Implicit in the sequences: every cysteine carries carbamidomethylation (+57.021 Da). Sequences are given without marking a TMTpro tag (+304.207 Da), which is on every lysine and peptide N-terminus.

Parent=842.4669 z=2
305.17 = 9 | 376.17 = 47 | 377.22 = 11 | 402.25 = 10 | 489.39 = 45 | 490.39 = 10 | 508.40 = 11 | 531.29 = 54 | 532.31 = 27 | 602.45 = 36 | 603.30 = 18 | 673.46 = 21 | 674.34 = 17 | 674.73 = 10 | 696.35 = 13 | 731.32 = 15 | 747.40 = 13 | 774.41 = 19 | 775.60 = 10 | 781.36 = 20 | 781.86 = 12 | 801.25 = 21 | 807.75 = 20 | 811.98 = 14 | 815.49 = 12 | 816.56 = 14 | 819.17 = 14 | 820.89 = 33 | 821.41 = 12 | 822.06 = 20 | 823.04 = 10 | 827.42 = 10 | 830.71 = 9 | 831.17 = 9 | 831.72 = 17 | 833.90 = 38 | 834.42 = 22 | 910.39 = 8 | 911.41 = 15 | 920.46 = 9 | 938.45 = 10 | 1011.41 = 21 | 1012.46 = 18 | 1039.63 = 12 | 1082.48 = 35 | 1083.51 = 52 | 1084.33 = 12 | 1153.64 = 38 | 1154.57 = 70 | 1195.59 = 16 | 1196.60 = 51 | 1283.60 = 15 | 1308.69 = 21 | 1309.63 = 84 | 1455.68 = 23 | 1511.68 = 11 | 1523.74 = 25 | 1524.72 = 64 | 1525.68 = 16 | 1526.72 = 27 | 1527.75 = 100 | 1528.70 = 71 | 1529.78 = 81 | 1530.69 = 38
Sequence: ALLATYTDEQVR [almost certain, 99%]
Modifications: only the fixed ones | Calculated mass: 1682.9164 Da | Cleavages seen: 8 of 11 | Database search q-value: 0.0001 | Organism: Streptomyces formicae | Precursor neutral mass: 1682.919 Da
Fragment ions:
305.17 = 9 unknown | 376.17 = 47 b1 | 377.22 = 11 b1+i | 402.25 = 10 y3 | 489.39 = 45 b2 | 490.39 = 10 b2+i | 508.40 = 11 unknown | 531.29 = 54 y4 | 532.31 = 27 unknown | 602.45 = 36 b3 | 603.30 = 18 b3+i | 673.46 = 21 b4 | 674.34 = 17 unknown | 674.73 = 10 unknown | 696.35 = 13 unknown | 731.32 = 15 unknown | 747.40 = 13 y6 | 774.41 = 19 b5 | 775.60 = 10 b5+i | 781.36 = 20 unknown | 781.86 = 12 unknown | 801.25 = 21 unknown | 807.75 = 20 unknown | 811.98 = 14 unknown | 815.49 = 12 unknown | 816.56 = 14 unknown | 819.17 = 14 unknown | 820.89 = 33 unknown | 821.41 = 12 unknown | 822.06 = 20 unknown | 823.04 = 10 unknown | 827.42 = 10 unknown | 830.71 = 9 unknown | 831.17 = 9 unknown | 831.72 = 17 unknown | 833.90 = 38 precursor-H2O²⁺ | 834.42 = 22 unknown | 910.39 = 8 y7 | 911.41 = 15 unknown | 920.46 = 9 unknown | 938.45 = 10 unknown | 1011.41 = 21 y8 | 1012.46 = 18 unknown | 1039.63 = 12 unknown | 1082.48 = 35 y9 | 1083.51 = 52 unknown | 1084.33 = 12 unknown | 1153.64 = 38 b8 | 1154.57 = 70 unknown | 1195.59 = 16 y10 | 1196.60 = 51 unknown | 1283.60 = 15 unknown | 1308.69 = 21 y11 | 1309.63 = 84 unknown | 1455.68 = 23 unknown | 1511.68 = 11 unknown | 1523.74 = 25 unknown | 1524.72 = 64 unknown | 1525.68 = 16 unknown | 1526.72 = 27 unknown | 1527.75 = 100 unknown | 1528.70 = 71 unknown | 1529.78 = 81 unknown | 1530.69 = 38 unknown

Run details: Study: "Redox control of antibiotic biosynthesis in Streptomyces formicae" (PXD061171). The specimen is from Streptomyces formicae. Sample details: material: whole-cell biomass; medium: SFM agar; time: 5 days growth. Enzymatic digestion was performed using trypsin. Acquired on Orbitrap Eclipse with CID. Fragments were measured at unit resolution, so match them within 0.5 m/z.